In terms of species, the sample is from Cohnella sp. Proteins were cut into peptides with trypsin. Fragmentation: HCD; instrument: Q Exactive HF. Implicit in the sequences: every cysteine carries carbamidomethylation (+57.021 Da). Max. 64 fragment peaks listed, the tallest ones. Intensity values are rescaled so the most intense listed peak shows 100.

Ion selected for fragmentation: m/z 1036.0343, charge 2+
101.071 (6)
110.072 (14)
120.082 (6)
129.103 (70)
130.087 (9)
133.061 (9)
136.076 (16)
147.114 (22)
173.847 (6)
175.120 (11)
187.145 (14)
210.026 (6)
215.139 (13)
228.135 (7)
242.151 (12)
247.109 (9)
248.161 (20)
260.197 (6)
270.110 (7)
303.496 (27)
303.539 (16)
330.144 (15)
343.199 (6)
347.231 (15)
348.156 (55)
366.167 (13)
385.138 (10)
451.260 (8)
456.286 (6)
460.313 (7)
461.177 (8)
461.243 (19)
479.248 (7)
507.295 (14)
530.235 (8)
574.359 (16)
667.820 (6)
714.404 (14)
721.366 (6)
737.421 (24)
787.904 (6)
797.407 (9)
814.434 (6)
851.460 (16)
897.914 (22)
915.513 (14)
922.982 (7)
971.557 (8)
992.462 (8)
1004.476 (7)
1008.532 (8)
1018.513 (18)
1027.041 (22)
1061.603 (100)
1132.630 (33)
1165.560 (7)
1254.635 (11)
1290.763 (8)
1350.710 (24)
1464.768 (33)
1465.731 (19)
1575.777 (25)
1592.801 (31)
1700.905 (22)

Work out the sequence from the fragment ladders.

Charge 2+ and m/z 1036.0343 put the neutral mass of the precursor at 2070.054 Da.

y series from the C-terminal end, starting value H2O + H+ (19.018):
y1 147.114: +128.096 = K
y2 248.161: +101.047 = T
y3 347.231: +99.070 = V
y4 460.313: +113.082 = L/I
y5 574.359: +114.046 = N
y6 737.421: +163.062 = Y
y(n) 1061.603: +324.182 = residues left unassigned
y(n) 1132.630: +71.027 = A
y(n) 1350.710: +218.080 = a gap that fits A + M(+15.99), or M + S (order open)
y(n) 1464.768: +114.058 = N
Subtract the last y ion from the whole peptide (MH+): 606.29 = residues left unassigned

We read the b series from the N-terminus, starting from a proton (1.007):
b(n) 366.167: +365.160 = residues left unassigned
b(n) 479.248: +113.081 = L/I
b(n) 721.366: +242.118 = a gap that fits E + L/I, or K + N, or N + Q (order open)

b 479.248 plus y 1464.768 differs from the neutral mass plus two protons by 128.05 = Q

These steps get as far as {365.160}LQN{218.080}A{324.182}YNLVTK, leaving the gaps open. Mass does not tell L from I, so L stands for either.

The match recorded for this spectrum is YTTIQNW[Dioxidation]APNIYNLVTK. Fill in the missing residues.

365.160 = YTT (calculated 365.159)
218.080 = W[Dioxidation] (calculated 218.069)
324.182 = PNI (calculated 324.180)
Its calculated mass is 2070.042 Da, and the precursor gives 2070.054.

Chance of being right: 90%
Fragment assignments: 101.071: immonium Q, 129.103: y1-18, 130.087: y1-17, 136.076: immonium Y, 147.114: y1, 187.145: internal TI-28, 215.139: internal TI, 228.135: internal NI, 242.151: internal IQ, 247.109: b2-18, 248.161: y2, 343.199: internal TIQ, 347.231: y3, 348.156: b3-18, 366.167: b3, 451.260: a4, 460.313: y4, 461.177: internal QNW[Dioxidation], 461.243: b4-18, 479.248: b4, 574.359: y5, 721.366: b6, 737.421: y6, 787.904: y13-18^2, 992.462: b8-18, 1027.041: precursor-18^2, 1061.603: y9, 1132.630: y10, 1350.710: y11, 1464.768: y12, 1575.777: y13-17, 1592.801: y13